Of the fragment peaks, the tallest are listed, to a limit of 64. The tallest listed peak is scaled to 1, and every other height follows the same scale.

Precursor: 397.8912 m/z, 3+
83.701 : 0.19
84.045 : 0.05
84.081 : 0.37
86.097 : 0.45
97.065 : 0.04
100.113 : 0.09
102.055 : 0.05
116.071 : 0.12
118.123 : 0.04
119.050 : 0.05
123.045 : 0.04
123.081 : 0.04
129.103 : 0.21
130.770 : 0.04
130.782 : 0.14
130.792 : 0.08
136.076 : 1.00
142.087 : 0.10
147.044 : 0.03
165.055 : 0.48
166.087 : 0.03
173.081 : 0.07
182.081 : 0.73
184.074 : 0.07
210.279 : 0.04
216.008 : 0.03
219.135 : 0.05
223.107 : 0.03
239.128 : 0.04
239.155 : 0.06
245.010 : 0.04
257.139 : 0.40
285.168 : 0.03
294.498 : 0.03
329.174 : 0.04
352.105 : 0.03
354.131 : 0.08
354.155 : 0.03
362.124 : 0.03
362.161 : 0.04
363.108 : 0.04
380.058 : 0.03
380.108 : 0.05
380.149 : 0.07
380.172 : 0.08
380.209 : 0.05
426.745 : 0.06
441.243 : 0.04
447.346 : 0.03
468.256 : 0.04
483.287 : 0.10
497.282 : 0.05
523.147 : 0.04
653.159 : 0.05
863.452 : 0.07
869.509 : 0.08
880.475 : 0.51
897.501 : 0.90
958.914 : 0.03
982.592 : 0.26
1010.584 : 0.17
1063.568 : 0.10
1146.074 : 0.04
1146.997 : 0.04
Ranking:
1. KQRQRAEIY (secure)
Molecular formula: C51H86N18O15; Backbone bonds with an ion: 4 of 8; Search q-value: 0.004; Protein match: Small vasohibin-binding protein (SVBP, Q8N300); Position in protein: 32-40; Protein's organism: Homo sapiens; Precursor neutral mass: 1190.652 Da
What each peak is: y1 182.081; y7²⁺ 468.256; y8 1063.568; b7 897.501; b8 1010.584; b7-NH3 880.475; b8-NH3²⁺ 497.282; a7 869.509; a8 982.592; internal-QR 285.168; Imm-E-H2O 84.045; Imm-K-NH3 84.081; Imm-L/I 86.097; Imm-E 102.055; Imm-Y 136.076

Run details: The sample was sourced from Homo sapiens. Sample conditions: material: leukemic blasts; clinical group: acute myeloid leukemia; extract: MHC class I peptides. A protease was not used on the sample before the peptides were measured. MS/MS acquired on Q Exactive HF.